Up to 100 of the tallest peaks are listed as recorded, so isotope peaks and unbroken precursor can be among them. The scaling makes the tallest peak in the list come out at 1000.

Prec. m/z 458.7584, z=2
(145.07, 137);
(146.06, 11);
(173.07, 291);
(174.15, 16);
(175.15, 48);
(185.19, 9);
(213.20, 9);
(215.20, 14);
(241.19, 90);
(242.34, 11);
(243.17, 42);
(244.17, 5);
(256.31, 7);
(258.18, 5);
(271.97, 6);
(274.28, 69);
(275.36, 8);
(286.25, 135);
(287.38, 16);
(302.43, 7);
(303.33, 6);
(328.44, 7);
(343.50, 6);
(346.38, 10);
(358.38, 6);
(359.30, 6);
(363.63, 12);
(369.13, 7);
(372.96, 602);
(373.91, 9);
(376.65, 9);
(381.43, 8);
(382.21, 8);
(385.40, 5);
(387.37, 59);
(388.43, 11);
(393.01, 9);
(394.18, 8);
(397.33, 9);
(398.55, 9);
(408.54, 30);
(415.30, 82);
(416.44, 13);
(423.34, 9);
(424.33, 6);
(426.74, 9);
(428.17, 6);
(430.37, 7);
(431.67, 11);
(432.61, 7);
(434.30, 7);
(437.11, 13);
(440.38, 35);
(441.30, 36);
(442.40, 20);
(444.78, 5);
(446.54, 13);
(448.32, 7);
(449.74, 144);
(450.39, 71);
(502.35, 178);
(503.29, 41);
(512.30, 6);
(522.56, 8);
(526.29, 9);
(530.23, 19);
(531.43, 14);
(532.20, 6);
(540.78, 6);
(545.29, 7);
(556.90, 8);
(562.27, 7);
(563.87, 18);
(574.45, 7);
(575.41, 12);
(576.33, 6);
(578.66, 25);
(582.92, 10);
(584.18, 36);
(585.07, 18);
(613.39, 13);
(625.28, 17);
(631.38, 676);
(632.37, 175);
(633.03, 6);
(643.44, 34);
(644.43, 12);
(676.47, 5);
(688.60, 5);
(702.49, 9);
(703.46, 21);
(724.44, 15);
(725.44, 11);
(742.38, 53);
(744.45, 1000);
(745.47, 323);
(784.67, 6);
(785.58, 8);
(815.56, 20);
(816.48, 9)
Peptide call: TAIEDLVR [confident, 99%]
Theoretical neutral mass: 915.5025 Da
Matched intensity: 80%
Bond coverage: 7 of 7
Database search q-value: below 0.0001
Neutral mass: 915.502 Da
Order not shown by the fragments: none
Peaks accounted for: 145.07: a2+; 173.07: b2+; 175.15: y1+; 274.28: y2+; 286.25: b3+; 372.96: y6++; 387.37: y3+; 388.43: y3+ iso1; 408.54: y7++; 415.30: b4+; 416.44: b4+ iso1; 449.74: p-H2O++; 502.35: y4+; 503.29: y4+ iso1; 631.38: y5+; 632.37: y5+ iso1; 643.44: b6+; 644.43: b6+ iso1; 742.38: b7+; 744.45: y6+; 745.47: y6+ iso1

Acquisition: The study covers Bathymodiolus thermophilus and Bathymodiolus azoricus. Conditions of this sample: material: gill tissue. Proteins were proteolysed with trypsin. Fragment masses are of low resolution, good to about 0.5 m/z.